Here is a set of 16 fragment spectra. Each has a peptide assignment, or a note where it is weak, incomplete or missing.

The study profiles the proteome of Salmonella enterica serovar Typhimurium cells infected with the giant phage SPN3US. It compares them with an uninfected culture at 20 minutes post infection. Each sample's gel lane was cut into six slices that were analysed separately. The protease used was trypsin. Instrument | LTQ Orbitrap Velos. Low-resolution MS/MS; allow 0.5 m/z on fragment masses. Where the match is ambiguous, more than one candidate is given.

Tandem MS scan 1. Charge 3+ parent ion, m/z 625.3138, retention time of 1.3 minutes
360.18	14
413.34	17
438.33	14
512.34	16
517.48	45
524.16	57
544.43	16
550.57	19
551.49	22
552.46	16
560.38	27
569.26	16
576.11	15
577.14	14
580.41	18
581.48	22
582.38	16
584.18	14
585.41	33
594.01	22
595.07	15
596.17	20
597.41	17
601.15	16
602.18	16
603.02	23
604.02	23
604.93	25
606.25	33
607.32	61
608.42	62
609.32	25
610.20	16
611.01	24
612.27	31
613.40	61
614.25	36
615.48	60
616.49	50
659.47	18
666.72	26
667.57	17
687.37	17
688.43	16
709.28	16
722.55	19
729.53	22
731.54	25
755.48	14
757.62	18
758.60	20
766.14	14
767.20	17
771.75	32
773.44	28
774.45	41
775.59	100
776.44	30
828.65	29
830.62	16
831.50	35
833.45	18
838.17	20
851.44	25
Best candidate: TVLVVQDPFTSYYDAR
Probability: 0.90
Peak identities:
524.16,y4
687.37,y5
774.45,y6
560.38,y9^2
731.54,y12^2
413.34,b4
512.34,b5
755.48,b7
757.62,b13^2
585.41,b11-18^2

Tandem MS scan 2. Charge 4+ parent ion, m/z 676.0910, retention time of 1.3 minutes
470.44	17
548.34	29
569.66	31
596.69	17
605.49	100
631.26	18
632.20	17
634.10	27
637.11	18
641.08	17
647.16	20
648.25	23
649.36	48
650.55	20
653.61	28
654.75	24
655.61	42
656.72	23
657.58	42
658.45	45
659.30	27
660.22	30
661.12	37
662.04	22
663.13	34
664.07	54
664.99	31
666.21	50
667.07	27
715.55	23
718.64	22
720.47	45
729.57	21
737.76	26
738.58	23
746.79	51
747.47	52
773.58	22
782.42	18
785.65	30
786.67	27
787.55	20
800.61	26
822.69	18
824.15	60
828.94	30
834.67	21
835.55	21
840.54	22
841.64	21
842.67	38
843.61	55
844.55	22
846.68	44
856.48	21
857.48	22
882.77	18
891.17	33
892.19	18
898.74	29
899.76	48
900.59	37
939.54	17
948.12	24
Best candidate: FHANEAGIVAQAGYPAAVTIATNMAGR
Probability: 0.90
Peak identities:
548.34,y5
649.36,y6
720.47,y7
637.11,y13^2
718.64,y14^2
746.79,y15^2
782.42,y16^2
846.68,y17^2
840.54,b8
939.54,b9
605.49,b12^2
634.10,b13^2
715.55,b14^2
470.44,b9^2 or b4
650.55,y6 isotope

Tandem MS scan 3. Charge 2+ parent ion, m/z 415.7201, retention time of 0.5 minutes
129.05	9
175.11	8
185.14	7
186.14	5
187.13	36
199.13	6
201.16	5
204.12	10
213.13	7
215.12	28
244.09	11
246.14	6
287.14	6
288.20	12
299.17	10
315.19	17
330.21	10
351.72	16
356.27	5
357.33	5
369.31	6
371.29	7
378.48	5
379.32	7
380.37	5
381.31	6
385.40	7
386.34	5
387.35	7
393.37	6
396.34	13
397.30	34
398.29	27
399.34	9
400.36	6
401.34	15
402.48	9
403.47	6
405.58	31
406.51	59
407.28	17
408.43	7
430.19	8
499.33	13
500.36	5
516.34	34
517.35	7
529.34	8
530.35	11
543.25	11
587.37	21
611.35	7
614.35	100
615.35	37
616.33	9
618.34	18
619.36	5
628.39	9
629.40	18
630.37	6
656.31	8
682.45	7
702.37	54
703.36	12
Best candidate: GADADILR
Probability: 0.99
Peak identities:
175.11,y1
288.20,y2
401.34,y3
516.34,y4
587.37,y5
702.37,y6
351.72,y6^2
387.35,y7^2
129.05,b2
244.09,b3
315.19,b4
430.19,b5
543.25,b6
656.31,b7
499.33,y4-17
287.14,a4
628.39,a7
406.51,prec-18^2
500.36,y4-17 isotope
517.35,y4 isotope
703.36,y6 isotope

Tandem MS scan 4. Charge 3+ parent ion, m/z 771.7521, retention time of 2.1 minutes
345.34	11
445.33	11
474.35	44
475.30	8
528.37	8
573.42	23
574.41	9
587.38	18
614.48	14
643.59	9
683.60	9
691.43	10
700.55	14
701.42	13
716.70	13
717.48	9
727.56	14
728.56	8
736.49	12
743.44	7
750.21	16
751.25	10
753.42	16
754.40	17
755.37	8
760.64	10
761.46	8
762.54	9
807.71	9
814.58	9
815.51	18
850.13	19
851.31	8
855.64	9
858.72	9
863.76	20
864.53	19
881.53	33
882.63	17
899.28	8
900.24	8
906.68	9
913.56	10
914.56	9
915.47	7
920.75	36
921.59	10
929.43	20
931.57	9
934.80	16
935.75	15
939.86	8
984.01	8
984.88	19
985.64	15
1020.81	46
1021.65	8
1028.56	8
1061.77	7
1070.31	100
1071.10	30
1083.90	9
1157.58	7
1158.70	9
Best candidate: QIIGADGLIFQDLNDLIEAVR
Probability: 0.99
Peak identities:
345.34,y3
474.35,y4
587.38,y5
700.55,y6
815.51,y7
929.43,y8
1157.58,y10
643.59,y11^2
858.72,y15^2
881.53,b9
1028.56,b10
750.21,b14^2
807.71,b15^2
920.75,b17^2
1020.81,b19^2
1070.31,b20^2
475.30,y4 isotope
882.63,b9 isotope

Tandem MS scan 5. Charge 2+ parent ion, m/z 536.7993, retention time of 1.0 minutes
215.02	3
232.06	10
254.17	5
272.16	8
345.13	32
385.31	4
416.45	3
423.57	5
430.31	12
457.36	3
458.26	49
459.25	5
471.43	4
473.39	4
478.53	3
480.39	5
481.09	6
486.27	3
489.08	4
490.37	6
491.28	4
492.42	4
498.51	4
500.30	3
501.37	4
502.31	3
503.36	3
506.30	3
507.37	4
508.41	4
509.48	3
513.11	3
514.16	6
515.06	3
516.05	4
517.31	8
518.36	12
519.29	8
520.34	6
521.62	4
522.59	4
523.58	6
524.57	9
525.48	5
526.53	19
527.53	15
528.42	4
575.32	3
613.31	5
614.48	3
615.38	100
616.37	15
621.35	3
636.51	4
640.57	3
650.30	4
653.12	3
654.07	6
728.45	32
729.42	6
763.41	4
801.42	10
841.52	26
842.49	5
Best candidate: AC(cam)IIPFVPR
Probability: 0.99
Peak identities:
272.16,y2
518.36,y4
615.38,y5
728.45,y6
841.52,y7
232.06,b2
345.13,b3
458.26,b4
801.42,b7
254.17,y2-18
430.31,a4
459.25,b4 isotope
616.37,y5 isotope
729.42,y6 isotope
842.49,y7 isotope

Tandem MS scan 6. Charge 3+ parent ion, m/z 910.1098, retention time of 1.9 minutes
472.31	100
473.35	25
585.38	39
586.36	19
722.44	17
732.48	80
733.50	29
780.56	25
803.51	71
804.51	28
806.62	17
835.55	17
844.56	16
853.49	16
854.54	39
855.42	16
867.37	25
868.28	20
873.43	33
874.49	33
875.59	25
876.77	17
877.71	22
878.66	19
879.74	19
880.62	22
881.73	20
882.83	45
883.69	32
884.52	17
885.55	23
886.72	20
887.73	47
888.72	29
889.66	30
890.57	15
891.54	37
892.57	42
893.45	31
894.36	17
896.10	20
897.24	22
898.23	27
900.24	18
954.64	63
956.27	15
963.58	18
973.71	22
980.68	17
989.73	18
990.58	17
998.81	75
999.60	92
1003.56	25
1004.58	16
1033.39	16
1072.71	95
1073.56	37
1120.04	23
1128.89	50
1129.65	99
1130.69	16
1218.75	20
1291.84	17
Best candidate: TDIGDYDSPGFDDLTLSLAFLPDIK
Probability: 0.90
Peak identities:
472.31,y4
585.38,y5
732.48,y6
803.51,y7
1003.56,y9
854.54,y15^2
882.83,y16^2
867.37,b8
963.58,b18^2
998.81,b19^2
1072.71,b20^2
1128.89,b21^2
1291.84,b24^2
954.64,b18-18^2
473.35,y4 isotope
586.36,y5 isotope
733.50,y6 isotope
804.51,y7 isotope
1004.58,y9 isotope

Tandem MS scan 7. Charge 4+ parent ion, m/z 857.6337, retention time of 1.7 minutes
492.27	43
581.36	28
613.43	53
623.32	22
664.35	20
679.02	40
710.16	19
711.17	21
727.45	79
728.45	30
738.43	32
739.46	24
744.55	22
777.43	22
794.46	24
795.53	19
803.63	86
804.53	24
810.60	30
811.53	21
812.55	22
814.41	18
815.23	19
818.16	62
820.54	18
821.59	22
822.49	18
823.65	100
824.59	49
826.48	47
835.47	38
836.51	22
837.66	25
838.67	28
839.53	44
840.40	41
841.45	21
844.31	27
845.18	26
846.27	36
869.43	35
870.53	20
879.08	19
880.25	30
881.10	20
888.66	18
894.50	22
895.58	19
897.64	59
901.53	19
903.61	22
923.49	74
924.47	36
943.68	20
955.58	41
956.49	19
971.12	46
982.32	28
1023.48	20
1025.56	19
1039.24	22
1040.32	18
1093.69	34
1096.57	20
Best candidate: NDLSYAGNFLNM(ox)MFSTPC(cam)ETYEVNPVLER
Probability: 0.60
Next best: NDLSYAGNFLNMM(ox)FSTPC(cam)ETYEVNPVLER, probability 0.30
These differ only in where the modification sits.
Peak identities under the best match:
613.43,y5
727.45,y6
826.48,y7
955.58,y8
803.63,y13^2
897.64,y15^2
971.12,y16^2
664.35,b6
835.47,b8
818.16,b14^2
728.45,y6 isotope
836.51,b8 isotope
956.49,y8 isotope

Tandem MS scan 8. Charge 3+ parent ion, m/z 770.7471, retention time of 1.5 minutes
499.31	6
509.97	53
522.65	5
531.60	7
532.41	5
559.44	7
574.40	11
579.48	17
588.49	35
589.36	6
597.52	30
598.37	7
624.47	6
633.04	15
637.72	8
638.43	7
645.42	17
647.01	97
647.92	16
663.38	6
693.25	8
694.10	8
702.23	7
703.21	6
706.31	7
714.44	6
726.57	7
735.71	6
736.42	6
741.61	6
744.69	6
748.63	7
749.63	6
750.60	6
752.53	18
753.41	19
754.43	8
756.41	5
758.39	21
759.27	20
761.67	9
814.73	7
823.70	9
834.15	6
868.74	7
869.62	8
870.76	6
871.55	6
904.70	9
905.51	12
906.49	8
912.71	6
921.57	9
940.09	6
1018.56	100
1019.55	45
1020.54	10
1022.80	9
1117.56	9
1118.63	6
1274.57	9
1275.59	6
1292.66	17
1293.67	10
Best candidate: EHALFMHLTLVPYLAAAGEVK
Probability: 0.99
Peak identities:
574.40,y6
645.42,y7
758.39,y8
921.57,y9
1018.56,y10
509.97,y10^2
1117.56,y11
559.44,y11^2
1022.80,y19^2
597.52,b10^2
1292.66,b11
647.01,b11^2
904.70,b16^2
940.09,b17^2
588.49,b10-18^2
1019.55,y10 isotope
1118.63,y11 isotope
1293.67,b11 isotope

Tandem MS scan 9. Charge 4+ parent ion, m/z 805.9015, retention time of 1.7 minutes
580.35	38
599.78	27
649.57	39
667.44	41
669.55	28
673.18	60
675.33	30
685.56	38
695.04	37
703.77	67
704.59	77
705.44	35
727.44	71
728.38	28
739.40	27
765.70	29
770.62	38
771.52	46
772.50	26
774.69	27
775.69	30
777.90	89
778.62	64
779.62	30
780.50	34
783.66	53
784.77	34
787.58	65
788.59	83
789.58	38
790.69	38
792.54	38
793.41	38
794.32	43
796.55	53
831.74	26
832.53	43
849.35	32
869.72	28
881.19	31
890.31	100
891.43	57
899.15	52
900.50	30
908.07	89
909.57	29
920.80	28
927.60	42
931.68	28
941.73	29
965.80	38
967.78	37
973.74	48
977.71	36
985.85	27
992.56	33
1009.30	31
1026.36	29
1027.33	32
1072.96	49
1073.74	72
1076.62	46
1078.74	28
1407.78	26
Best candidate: VGTGATGDIATVHLLPPTLMAQWYFGDSSSK
Probability: 0.90
Peak identities:
580.35,y6
727.44,y7
890.31,y8
1076.62,y9
973.74,b20^2
1009.30,b21^2
908.07,y16^2 or b19^2
728.38,y7 isotope
891.43,y8 isotope

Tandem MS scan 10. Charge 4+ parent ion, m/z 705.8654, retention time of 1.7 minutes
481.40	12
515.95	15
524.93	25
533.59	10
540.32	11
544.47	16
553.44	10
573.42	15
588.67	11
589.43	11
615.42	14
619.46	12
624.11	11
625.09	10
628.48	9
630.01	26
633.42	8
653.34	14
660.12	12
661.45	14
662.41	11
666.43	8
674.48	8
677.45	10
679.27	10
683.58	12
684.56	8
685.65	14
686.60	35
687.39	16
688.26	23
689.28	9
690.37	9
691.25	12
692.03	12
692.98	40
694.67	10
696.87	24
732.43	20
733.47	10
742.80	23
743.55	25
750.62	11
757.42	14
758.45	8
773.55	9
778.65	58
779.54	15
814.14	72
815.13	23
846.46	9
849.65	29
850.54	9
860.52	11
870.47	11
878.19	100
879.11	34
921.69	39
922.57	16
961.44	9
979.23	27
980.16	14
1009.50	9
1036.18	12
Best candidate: ELEHQLNDSGAAAIIIVSNFAHTLEK
Probability: 0.90
Peak identities:
686.60,y12^2
778.65,y14^2
814.14,y15^2
849.65,y16^2
878.19,y17^2
921.69,y18^2
1036.18,y20^2
633.42,b12^2
846.46,b7-18
961.44,b8-18

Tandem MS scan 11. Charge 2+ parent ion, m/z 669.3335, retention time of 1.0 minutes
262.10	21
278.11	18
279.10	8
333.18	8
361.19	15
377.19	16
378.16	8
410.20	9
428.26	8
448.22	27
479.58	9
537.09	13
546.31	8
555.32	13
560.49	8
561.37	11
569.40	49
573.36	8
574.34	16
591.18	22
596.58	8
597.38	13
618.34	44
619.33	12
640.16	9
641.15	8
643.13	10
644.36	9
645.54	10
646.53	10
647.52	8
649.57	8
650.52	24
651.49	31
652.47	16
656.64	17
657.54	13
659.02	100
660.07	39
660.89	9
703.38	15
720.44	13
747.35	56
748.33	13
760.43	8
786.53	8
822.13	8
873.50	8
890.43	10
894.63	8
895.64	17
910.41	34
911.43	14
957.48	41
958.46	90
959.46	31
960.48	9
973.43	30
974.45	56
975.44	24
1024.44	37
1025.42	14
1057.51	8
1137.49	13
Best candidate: SLLNYEGLDASR
Probability: 0.99
Peak identities:
262.10,y2
333.18,y3
448.22,y4
561.37,y5
618.34,y6
747.35,y7
910.41,y8
1024.44,y9
1137.49,y10
569.40,y10^2
428.26,b4
591.18,b5
720.44,b6
890.43,b8
410.20,b4-18
573.36,b5-18
574.34,b5-17
703.38,b6-17
760.43,b7-17
873.50,b8-17
619.33,y6 isotope
748.33,y7 isotope
911.43,y8 isotope
1025.42,y9 isotope

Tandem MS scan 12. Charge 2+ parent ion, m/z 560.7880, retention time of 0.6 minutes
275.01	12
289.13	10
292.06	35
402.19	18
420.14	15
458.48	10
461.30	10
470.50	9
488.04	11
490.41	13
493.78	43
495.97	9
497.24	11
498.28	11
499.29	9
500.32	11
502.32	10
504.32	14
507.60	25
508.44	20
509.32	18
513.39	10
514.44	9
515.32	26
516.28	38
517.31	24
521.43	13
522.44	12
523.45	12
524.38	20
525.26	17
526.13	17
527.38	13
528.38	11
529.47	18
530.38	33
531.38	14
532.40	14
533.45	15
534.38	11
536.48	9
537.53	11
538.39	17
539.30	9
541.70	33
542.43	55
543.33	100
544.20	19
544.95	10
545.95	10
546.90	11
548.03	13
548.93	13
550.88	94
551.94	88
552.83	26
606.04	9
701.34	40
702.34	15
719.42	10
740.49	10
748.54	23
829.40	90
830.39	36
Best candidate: YQQGELLNR
Probability: 0.98
Peak identities:
289.13,y2
402.19,y3
515.32,y4
701.34,y6
829.40,y7
292.06,b2
420.14,b3
275.01,b2-17
702.34,y6 isotope
830.39,y7 isotope

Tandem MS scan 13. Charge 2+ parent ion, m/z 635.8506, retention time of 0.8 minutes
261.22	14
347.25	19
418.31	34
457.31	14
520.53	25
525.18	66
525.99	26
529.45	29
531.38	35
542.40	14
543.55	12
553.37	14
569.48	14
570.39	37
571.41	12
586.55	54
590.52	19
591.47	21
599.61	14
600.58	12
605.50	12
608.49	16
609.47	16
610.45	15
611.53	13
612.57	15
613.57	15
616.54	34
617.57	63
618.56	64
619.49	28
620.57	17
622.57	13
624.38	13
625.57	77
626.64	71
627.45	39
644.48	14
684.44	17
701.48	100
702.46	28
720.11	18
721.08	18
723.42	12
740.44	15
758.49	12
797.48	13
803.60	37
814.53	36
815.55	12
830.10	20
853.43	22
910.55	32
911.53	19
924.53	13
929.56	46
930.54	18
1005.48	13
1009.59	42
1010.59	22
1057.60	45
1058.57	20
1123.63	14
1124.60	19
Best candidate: VNQDLGLLAAEK
Probability: 0.99
Peak identities:
347.25,y3
418.31,y4
531.38,y5
644.48,y6
701.48,y7
814.53,y8
929.56,y9
1057.60,y10
529.45,y10^2
586.55,y11^2
457.31,b4
570.39,b5
740.44,b7
853.43,b8
924.53,b9
1124.60,b11
684.44,y7-17
553.37,b5-17
723.42,b7-17
542.40,a5
571.41,b5 isotope
702.46,y7 isotope
815.55,y8 isotope
930.54,y9 isotope
1058.57,y10 isotope

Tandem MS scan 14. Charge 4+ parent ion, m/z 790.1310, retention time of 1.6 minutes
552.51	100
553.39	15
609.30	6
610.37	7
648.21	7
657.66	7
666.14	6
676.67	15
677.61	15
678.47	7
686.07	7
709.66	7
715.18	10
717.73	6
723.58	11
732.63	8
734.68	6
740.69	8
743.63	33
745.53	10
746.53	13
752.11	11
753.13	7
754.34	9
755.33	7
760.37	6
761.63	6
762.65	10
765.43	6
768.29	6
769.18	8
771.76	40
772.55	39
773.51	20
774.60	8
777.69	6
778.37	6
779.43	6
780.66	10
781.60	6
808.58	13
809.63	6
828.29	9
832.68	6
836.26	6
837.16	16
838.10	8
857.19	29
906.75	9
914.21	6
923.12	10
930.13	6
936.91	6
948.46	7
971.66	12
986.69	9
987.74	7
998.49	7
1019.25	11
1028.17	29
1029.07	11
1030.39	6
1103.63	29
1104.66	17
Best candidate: QTTDYGFGQSTC(cam)VGIGGDPIPGSNFIDILK
Probability: 0.90
Peak identities:
1103.63,y10
552.51,y10^2
715.18,y13^2
743.63,y14^2
771.76,y15^2
857.19,y17^2
906.75,y18^2
986.69,y19^2
609.30,b5
666.14,b6
998.49,b9
808.58,b15^2
837.16,b16^2
923.12,b18^2
971.66,b19^2
1028.17,b20^2 or y20-18^2
1104.66,y10 isotope

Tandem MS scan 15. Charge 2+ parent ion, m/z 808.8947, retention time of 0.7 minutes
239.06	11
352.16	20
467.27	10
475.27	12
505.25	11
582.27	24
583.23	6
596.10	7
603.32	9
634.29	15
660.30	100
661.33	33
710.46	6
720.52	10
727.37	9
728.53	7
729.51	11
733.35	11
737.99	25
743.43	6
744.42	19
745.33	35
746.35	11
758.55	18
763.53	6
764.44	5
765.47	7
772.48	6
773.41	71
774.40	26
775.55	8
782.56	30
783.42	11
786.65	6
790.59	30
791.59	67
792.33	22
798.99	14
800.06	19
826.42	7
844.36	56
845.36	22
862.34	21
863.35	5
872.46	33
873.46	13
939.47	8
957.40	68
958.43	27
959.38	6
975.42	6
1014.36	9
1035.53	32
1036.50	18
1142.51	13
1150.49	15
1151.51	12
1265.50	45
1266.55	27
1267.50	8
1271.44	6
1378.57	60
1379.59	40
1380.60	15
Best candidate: THLDDYVIGQEQAK
Probability: 0.99
Peak identities:
475.27,y4
603.32,y5
660.30,y6
773.41,y7
872.46,y8
1035.53,y9
1150.49,y10
1265.50,y11
1378.57,y12
758.55,y13^2
239.06,b2
352.16,b3
467.27,b4
582.27,b5
745.33,b6
844.36,b7
957.40,b8
1014.36,b9
1142.51,b10
1271.44,b11
727.37,b6-18
826.42,b7-18
939.47,b8-18
800.06,prec-18^2
583.23,b5 isotope
661.33,y6 isotope
746.35,b6 isotope
774.40,y7 isotope
845.36,b7 isotope
873.46,y8 isotope
958.43,b8 isotope
1036.50,y9 isotope
1151.51,y10 isotope
1266.55,y11 isotope
1379.59,y12 isotope

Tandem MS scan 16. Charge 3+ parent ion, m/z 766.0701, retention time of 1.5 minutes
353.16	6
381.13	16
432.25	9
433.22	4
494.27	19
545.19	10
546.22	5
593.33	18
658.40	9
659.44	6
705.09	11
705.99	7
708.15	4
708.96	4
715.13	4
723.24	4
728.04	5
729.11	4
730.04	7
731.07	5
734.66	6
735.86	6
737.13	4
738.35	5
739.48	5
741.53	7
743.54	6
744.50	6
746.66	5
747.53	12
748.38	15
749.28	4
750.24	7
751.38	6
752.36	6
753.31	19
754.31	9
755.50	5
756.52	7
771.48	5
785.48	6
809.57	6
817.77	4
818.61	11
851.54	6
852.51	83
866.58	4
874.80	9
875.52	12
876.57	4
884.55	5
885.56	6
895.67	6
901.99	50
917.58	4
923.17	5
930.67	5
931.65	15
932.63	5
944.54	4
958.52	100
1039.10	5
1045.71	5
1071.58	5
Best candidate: LKTLHHSDSAPFGSLLNPAYK
Probability: 0.90
Peak identities:
381.13,y3
705.09,y6
818.61,y7
852.51,y16^2
593.33,b5
958.52,b18^2